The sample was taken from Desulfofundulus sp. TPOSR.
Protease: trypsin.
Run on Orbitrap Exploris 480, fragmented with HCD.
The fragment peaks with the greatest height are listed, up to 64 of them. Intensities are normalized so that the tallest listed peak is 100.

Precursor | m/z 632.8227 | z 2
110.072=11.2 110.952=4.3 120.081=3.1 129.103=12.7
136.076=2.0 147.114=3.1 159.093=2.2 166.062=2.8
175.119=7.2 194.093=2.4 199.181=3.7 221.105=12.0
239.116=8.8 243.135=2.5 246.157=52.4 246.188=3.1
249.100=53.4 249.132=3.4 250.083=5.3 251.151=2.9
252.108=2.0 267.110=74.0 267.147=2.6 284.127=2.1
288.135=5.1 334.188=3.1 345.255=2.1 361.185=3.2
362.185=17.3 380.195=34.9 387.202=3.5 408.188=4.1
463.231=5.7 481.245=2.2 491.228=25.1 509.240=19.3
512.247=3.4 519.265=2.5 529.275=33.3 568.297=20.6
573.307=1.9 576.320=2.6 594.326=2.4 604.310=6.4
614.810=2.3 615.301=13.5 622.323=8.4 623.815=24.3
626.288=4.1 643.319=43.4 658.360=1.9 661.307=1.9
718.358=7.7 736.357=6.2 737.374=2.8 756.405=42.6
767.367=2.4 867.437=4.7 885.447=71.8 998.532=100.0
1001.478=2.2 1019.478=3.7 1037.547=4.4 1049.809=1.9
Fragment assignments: 110.072 imm. H; 175.119 y1; 239.116 a2; 243.135 int. LE; 246.157 y2; 249.100 b2-H2O; 251.151 int. HL; 267.110 b2; 284.127 int. PAD; 361.185 y3; 362.185 b3-H2O; 380.195 b3; 481.245 a4; 491.228 b4-H2O; 509.240 b4; 512.247 y5-NH3; 529.275 y5; 568.297 y10 2+; 594.326 a5; 604.310 b5-H2O; 622.323 b5; 623.815 prec-H2O 2+; 626.288 y6-NH3; 643.319 y6; 718.358 b6-H2O; 756.405 y7; 867.437 y8-H2O; 885.447 y8; 998.532 y9; 1001.478 b9-H2O; 1019.478 b9
Match: EHLEINPADAR
Reliability: almost certain
Elemental formula: C53H85N17O19
Monoisotopic mass: 1263.6208 Da
Precursor mass error: +8.0 ppm
Matched intensity: 84%
Backbone bonds with an ion: 9 of 10
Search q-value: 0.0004
Order taken from the database: P7-A8